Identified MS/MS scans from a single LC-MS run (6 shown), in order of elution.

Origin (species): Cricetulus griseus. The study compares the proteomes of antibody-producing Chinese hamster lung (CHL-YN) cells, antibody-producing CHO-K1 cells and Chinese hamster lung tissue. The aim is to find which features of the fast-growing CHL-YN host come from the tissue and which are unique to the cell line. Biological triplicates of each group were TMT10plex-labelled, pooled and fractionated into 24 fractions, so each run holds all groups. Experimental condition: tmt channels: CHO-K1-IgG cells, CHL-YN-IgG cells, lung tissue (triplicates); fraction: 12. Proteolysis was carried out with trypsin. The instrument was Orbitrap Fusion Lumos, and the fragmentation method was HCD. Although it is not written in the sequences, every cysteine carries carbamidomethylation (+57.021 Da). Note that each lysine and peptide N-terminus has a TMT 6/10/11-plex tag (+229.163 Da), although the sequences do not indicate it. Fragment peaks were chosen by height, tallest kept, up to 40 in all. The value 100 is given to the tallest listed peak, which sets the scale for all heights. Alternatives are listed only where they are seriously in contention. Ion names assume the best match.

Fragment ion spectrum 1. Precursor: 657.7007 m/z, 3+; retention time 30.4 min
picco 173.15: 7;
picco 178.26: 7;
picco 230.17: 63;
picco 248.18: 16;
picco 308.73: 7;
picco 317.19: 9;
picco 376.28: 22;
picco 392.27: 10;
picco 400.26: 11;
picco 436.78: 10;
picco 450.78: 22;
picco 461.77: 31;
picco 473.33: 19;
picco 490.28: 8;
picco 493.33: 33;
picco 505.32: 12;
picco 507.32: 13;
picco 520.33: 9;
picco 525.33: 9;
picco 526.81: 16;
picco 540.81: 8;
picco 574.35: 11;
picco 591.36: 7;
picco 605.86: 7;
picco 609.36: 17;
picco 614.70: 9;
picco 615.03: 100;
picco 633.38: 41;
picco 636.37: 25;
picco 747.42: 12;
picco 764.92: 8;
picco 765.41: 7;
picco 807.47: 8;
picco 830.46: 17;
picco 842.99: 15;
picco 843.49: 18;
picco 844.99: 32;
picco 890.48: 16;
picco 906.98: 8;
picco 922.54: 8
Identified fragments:
230.17: whole tag
317.19: y3(2+)
376.28: y1
505.32: y2
633.38: y3
636.37: precursor-64(3+)
747.42: y4
830.46: y5-64
Possible sequences:
1) M[Oxidation]KETIM[Oxidation]NQEK | fairly confident
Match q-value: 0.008 | Measured neutral mass: 1970.080 Da

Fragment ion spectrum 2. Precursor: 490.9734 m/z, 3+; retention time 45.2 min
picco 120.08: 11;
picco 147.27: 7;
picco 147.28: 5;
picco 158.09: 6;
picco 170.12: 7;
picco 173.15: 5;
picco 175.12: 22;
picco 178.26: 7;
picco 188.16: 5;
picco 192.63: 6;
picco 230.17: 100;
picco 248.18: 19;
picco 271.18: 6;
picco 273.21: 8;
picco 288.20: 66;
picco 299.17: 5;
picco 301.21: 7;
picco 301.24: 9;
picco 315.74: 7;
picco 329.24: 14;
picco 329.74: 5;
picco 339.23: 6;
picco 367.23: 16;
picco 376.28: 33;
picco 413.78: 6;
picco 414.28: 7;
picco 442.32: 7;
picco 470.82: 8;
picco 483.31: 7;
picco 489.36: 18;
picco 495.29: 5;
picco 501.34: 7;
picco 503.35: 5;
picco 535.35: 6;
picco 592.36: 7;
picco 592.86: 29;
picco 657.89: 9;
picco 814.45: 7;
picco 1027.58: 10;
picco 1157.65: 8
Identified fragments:
158.09: y1-17
175.12: y1
230.17: whole tag
271.18: y2-17
273.21: a1
288.20: y2
301.21: b1
329.74: b2(2+)
413.78: b4(2+)
592.36: b7(2+)
Possible sequences:
1) AKPALEDLR | fairly confident
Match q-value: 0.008 | Measured neutral mass: 1469.898 Da

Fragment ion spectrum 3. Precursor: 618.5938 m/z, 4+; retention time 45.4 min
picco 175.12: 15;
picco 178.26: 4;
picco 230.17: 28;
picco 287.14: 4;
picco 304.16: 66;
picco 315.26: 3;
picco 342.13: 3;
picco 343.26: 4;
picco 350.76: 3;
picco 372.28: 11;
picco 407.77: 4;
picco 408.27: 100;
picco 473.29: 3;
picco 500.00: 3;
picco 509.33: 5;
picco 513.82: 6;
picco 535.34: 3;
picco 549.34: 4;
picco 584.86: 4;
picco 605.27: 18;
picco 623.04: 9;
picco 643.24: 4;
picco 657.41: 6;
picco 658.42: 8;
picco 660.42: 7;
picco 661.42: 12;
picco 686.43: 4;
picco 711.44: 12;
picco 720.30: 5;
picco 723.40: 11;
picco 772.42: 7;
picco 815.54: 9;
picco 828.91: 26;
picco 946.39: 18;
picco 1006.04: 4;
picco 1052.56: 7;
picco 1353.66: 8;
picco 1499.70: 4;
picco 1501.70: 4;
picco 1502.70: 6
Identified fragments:
175.12: y1
230.17: whole tag
287.14: y2-17
304.16: y2
315.26: a1
342.13: int. PED
343.26: b1
350.76: b2(2+)
408.27: b3(2+)
473.29: int. KD
509.33: b8(3+)
513.82: b5(2+)
549.34: b6(2+)
584.86: b7(2+)
605.27: y4
623.04: b11(3+)
643.24: int. PEDWD
711.44: int. PNAAK
720.30: y5
723.40: b13(3+)
815.54: b3
828.91: y12(2+)
946.39: y7
Possible sequences:
1) IKDPNAAKPEDWDER | confident
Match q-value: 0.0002 | Measured neutral mass: 2470.346 Da

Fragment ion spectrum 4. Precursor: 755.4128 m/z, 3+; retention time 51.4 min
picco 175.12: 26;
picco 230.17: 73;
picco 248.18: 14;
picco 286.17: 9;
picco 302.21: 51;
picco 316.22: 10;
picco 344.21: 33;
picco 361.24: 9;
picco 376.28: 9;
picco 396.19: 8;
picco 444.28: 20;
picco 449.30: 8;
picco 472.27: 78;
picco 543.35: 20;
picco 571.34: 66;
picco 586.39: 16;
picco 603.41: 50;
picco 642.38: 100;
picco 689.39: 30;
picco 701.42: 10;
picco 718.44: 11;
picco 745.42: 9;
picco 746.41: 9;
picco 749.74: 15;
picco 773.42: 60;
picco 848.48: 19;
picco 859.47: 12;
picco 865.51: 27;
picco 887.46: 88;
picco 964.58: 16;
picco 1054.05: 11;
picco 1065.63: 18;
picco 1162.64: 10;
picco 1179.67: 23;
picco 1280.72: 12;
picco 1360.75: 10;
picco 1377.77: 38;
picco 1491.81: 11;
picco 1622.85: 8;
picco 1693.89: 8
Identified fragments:
175.12: y1
230.17: whole tag
302.21: y3(2+)
316.22: a1
344.21: b1
444.28: a2
472.27: b2
543.35: a3
571.34: b3
586.39: y3-17
603.41: y3
642.38: b4
689.39: y10(2+)
701.42: y4-17
718.44: y4
745.42: a5
746.41: y11(2+)
749.74: precursor-17(3+)
773.42: b5
848.48: y5-17
859.47: a6
865.51: y5
887.46: b6
964.58: y6
1065.63: y7
1162.64: y8-17
1179.67: y8
1280.72: y9
1360.75: y10-17
1377.77: y10
1491.81: y11
1622.85: y12
1693.89: y13
Possible sequences:
1) NQVAMNPTNTVFDAKR | confident
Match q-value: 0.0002 | Measured neutral mass: 2263.217 Da

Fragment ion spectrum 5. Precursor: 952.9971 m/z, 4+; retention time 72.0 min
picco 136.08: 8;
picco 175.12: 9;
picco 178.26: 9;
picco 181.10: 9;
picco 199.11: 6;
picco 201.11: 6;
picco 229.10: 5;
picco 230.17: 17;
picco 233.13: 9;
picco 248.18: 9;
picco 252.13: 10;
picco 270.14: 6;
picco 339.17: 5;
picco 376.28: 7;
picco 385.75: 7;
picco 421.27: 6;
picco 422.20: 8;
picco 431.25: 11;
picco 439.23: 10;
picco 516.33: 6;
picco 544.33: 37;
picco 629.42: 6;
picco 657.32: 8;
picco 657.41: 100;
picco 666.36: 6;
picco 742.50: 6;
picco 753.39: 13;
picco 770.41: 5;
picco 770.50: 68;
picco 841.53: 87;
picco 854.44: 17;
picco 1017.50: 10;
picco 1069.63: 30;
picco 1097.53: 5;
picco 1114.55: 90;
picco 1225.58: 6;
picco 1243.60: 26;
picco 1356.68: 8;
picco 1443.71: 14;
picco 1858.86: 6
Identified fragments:
136.08: immonium Y
175.12: y1
181.10: int. PT-18
199.11: int. PT
201.11: int. PM-28
229.10: int. PM
230.17: whole tag
252.13: int. PTA-18
270.14: int. PTA
422.20: y3-17
431.25: b2
439.23: y3
516.33: a3
544.33: b3
629.42: a4
657.41: b4
666.36: y5
742.50: a5
753.39: y6
770.50: b5
841.53: b6
854.44: y7
1017.50: y8
1069.63: b8
1097.53: y9-17
1114.55: y9
1225.58: y10-18
1243.60: y10
1356.68: y11
1443.71: y12
Possible sequences:
1) NSLLIAPMPTASTAQILGNNESIEPYTSNIYTR | confident
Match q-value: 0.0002 | Measured neutral mass: 3807.959 Da

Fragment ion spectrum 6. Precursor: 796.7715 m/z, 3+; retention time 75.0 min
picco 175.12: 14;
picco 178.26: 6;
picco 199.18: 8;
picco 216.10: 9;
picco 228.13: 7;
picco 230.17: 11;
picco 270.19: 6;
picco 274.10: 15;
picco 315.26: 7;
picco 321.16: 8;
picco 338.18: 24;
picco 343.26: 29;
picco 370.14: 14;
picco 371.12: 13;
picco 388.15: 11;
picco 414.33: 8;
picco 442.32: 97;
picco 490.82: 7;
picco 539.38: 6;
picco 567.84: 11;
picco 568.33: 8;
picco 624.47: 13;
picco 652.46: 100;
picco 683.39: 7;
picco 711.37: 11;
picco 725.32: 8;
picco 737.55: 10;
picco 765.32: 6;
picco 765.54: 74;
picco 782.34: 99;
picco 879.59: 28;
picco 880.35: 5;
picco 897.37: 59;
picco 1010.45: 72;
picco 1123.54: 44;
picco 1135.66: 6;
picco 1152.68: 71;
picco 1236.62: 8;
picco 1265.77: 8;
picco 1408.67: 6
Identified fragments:
175.12: y1
216.10: int. NT
228.13: int. LN
230.17: whole tag
274.10: int. TGD
315.26: a1
321.16: y2-17
338.18: y2
343.26: b1
388.15: int. NTGD
414.33: a2
442.32: b2
539.38: b3
624.47: a4
652.46: b4
725.32: y6
737.55: a5
765.32: y7-17
765.54: b5
782.34: y7
879.59: b6
880.35: y8-17
897.37: y8
1010.45: y9
1123.54: y10
1135.66: b9-17
1152.68: b9
1236.62: y11
1265.77: b10
1408.67: y13
Possible sequences:
1) LVPLLNTGDIIIDGGNSEYR | confident
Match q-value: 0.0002 | Measured neutral mass: 2387.293 Da